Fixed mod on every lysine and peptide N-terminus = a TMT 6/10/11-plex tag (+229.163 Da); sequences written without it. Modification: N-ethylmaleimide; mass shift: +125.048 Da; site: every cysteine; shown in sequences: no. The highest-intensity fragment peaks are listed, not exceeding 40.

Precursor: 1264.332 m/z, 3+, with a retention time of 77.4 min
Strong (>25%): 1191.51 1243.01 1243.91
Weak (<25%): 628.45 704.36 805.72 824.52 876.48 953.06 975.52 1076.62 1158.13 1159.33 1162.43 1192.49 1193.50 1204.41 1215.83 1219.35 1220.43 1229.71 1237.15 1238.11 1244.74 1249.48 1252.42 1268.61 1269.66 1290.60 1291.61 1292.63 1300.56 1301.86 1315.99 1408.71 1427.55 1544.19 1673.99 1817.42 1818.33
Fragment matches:
- y22-NH3++, 1243.01
- b11+, 1191.51
- y23++, 1300.56
- b12+, 1290.60
- b8+, 876.48
- b9+, 975.52
- y21-H2O++, 1193.50
- b12+ M+1, 1291.61
- b11+ M+1, 1192.49
- y31++, 1673.99
- y28++, 1544.19
- y25++, 1408.71
- b10+, 1076.62
- y9+, 1162.43
- b6+, 704.36
- y15++, 953.06
- y12++, 824.52
Likeliest peptide: SGASTATAVTDVPSGNLAGAGEAGKLEEVM[+15.9949]QELR
Posterior probability: 0.90
Alternatives: none close
Mods: oxidation on M30 | Elemental formula: C153[13C]8H270N42[15N]2O58S | Species: Mus musculus | Residues the ladder does not order: S1-A3, S4-A6, T7-A8, P13-G19, A20-E22, A23-K25, L26-R34

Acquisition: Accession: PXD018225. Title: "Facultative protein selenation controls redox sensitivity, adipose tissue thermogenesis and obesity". The sample under study is from Mus musculus. Digestion: trypsin. Spectra were recorded on LTQ Orbitrap Velos using CID fragmentation. The fragment scans are low resolution (about ±0.5 m/z).